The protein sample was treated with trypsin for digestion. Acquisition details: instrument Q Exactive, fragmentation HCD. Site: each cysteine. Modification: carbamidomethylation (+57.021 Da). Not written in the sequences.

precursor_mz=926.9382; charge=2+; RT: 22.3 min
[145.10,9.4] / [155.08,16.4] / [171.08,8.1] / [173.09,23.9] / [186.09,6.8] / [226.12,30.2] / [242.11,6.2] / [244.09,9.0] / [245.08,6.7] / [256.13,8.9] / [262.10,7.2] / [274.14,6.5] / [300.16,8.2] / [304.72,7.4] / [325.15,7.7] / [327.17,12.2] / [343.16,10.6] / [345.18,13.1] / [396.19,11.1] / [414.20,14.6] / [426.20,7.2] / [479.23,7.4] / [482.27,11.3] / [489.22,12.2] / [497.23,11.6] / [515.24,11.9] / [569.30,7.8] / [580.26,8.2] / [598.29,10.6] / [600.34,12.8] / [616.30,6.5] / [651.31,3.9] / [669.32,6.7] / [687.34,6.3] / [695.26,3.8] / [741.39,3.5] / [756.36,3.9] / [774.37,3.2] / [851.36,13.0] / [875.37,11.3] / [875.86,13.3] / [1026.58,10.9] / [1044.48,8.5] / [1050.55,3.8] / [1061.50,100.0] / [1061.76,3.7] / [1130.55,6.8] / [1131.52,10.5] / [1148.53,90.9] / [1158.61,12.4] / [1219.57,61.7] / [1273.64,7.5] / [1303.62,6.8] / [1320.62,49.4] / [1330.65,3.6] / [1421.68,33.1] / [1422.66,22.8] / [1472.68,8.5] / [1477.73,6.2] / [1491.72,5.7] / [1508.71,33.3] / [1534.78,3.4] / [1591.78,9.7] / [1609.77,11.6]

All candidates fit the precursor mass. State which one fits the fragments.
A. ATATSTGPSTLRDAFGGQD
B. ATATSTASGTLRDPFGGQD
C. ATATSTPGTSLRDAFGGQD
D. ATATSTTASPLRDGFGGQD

Choose D, ATATSTTASPLRDGFGGQD. Matching b and y ions: 13 for A, 11 for B, 12 for C and 18 for D.

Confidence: almost certain
Explained peaks: a2 = 145.10; b2-H2O = 155.08; b2 = 173.09; GQ internal = 186.09; b3-H2O = 226.12; y2-H2O = 244.09; y2-NH3 = 245.08; ASP internal = 256.13; y2 = 262.10; TAT internal = 274.14; b4-H2O = 327.17; b4 = 345.18; b5-H2O = 414.20; PLRD internal = 482.27; b6-H2O = 515.24; b7-H2O = 616.30; b8-H2O = 687.34; y7 = 695.26; b9-H2O = 774.37; y8 = 851.36; y10-NH3 = 1044.48; y10 = 1061.50; y11-NH3 = 1131.52; y11 = 1148.53; b12 = 1158.61; y12 = 1219.57; b13 = 1273.64; y13 = 1320.62; b14 = 1330.65; y14 = 1421.68; b15 = 1477.73; y15 = 1508.71; b16 = 1534.78; b17 = 1591.78; y16 = 1609.77